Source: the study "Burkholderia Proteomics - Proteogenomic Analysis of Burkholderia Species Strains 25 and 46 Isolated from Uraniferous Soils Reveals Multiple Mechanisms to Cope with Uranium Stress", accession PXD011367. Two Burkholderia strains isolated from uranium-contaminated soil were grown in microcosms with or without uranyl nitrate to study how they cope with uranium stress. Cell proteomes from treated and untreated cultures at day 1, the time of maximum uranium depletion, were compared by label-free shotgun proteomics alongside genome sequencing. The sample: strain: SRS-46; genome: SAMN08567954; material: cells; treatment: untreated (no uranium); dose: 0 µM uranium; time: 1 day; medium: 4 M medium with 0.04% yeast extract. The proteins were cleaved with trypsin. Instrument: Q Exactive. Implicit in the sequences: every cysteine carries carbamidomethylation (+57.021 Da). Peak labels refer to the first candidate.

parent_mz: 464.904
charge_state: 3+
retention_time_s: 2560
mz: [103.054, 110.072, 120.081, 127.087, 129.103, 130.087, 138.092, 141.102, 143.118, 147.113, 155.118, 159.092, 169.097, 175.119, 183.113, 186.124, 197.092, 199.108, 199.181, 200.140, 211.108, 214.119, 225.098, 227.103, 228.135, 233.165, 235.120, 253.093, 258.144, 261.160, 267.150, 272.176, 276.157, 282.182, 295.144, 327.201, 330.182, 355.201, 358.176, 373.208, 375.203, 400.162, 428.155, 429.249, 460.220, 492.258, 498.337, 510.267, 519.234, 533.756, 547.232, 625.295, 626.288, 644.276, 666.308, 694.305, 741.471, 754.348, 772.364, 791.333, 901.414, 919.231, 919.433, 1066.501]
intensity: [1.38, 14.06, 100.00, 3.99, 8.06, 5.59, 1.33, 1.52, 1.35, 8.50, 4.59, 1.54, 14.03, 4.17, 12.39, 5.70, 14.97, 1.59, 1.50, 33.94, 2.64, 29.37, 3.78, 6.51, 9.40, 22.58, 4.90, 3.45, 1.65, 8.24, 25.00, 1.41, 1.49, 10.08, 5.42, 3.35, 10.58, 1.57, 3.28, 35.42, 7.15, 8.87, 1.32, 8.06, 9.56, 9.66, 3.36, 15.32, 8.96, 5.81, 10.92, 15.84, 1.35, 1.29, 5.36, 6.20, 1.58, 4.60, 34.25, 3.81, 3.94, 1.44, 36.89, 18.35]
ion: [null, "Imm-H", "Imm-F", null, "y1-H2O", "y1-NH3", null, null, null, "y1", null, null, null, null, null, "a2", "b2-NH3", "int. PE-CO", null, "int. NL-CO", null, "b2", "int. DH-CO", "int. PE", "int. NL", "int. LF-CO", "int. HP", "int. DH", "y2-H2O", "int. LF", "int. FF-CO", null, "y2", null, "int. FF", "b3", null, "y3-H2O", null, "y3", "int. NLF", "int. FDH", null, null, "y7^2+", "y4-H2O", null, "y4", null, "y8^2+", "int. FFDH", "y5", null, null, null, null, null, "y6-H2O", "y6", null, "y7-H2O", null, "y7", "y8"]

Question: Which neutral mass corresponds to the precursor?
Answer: 1391.690 Da, found by subtracting 1.00728 from the m/z and multiplying the difference by 3.

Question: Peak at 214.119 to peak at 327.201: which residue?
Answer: The separation is 113.082, consistent with leucine or isoleucine (L/I) at residue mass 113.084.

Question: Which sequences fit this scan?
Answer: VNLFFFDHPEK (prob. 0.99)

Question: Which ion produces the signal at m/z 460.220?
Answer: Ion: y7^2+. m/z: 460.220. Corresponds to the last 7 residues (FFDHPEK), charge 2+.

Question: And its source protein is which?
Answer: ADP-L-glycero-D-manno-heptose-6-epimerase (rfaD, A0AA88Z3B3, Burkholderia cepacia), residues 224 to 234; it is shared, with other genes numbering 3.

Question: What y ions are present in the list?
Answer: y1, y2, y3, y4, y5, y6, y7 and y8.